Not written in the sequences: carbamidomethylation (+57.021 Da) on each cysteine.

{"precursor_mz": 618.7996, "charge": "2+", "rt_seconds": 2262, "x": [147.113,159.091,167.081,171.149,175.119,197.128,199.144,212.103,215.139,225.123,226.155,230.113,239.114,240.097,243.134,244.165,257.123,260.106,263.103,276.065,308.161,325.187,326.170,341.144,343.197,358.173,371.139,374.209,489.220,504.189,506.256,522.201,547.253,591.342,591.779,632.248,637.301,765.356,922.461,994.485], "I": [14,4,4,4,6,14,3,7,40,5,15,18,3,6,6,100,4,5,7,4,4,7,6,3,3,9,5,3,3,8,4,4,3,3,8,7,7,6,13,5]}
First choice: ELTQQMFDPK
Match confidence: 0.99
Elemental formula: C54H85N13O18S
Precursor error: -0.8 ppm
Explained intensity: 71%
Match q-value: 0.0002
Precursor neutral mass: 1235.585 Da
Residues the ladder does not order: E1-L2, T3-Q4, F7-D8
Peak labels:
y1 147.113
internal TQ-H2O 212.103
a2 215.139
b2-H2O 225.123
y2-H2O 226.155
internal TQ 230.113
b2 243.134
y2 244.165
internal QQ 257.123
internal QM 260.106
internal FD 263.103
internal LTQ-H2O 325.187
b3-H2O 326.170
internal LTQ 343.197
internal TQQ 358.173
y8-NH3^2 489.220
y4 506.256
internal QMFD 522.201
y5 637.301
y6 765.356

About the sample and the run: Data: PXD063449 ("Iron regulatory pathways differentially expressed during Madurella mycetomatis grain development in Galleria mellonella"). Species: Madurella mycetomatis. Sample conditions: strain: MM55; material: mycelia; treatment: iron limitation; time: 7 days; medium: iron-deplete yeast nitrogen base with glucose and glutamine, pH 6.5; extract: SDS lysate, FASP tryptic digest. The proteins were cleaved with trypsin. Instrument: Q Exactive, HCD.